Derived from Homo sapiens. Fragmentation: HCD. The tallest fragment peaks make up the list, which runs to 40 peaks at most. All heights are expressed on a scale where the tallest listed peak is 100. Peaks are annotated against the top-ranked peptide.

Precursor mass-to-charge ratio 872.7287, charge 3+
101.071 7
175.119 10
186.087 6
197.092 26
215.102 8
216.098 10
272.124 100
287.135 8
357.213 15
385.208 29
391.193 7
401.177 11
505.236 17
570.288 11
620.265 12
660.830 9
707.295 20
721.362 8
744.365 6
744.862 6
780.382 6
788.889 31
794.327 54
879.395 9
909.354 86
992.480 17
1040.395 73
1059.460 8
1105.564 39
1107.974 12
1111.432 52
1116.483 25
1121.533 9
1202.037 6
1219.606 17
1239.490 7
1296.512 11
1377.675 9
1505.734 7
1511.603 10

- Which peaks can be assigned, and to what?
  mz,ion
101.071,imm(Q)
175.119,y1
186.087,int. NA
197.092,b2-H2O
215.102,b2
216.098,int. NT
272.124,b3
287.135,y2-NH3
357.213,a4
385.208,b4
391.193,y3
401.177,int. NTGQ
505.236,y4
570.288,b6
620.265,y5
660.830,b13²⁺
707.295,y6
744.365,b15-H2O²⁺
744.862,b15-NH3²⁺
780.382,b16-NH3²⁺
788.889,b16²⁺
794.327,y7
879.395,b9
909.354,y8
992.480,b10
1040.395,y9
1059.460,y20²⁺
1105.564,b11
1107.974,y21-NH3²⁺
1111.432,y10
1116.483,y21²⁺
1219.606,b12
1239.490,y11
1296.512,y12
1377.675,b14
1505.734,b15
1511.603,y14

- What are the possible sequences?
  1) [+42.0106]-TAGINADGHLINTGQAMDSSDNSER [99%]